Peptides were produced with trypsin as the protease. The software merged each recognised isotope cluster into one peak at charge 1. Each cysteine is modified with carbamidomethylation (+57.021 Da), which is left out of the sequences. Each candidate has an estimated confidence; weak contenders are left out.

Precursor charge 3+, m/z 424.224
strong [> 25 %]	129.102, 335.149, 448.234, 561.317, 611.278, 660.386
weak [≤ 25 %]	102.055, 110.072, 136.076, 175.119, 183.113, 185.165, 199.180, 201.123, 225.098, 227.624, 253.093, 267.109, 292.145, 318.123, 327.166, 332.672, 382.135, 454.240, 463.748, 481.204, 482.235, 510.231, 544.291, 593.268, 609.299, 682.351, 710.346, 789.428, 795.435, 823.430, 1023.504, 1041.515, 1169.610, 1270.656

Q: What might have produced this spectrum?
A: TKDHEVLICR
How sure: secure
Alternatives: -

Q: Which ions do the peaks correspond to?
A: y4 (561.317) | y3 (448.234) | y5 (660.386) | y2 (335.149) | b5 (611.278) | y6 (789.428) | int(DH) (253.093) | b6 (710.346) | y1 (175.119) | E immonium (102.055) | b4 (482.235) | int(DHE) (382.135) | a6 (682.351) | b7 (823.430) | y2-NH3 (318.123) | y9 (1169.610) | int(DHEV) (481.204) | H immonium (110.072) | y8 (1041.515) | int(KDHE) (510.231) | int(HE) (267.109) | a7 (795.435) | b5-H2O (593.268) | y7++ (463.748) | a4 (454.240) | y8-H2O (1023.504) | b3-H2O (327.166) | y4-NH3 (544.291) | precursor (1270.656) | int(DH-CO) (225.098)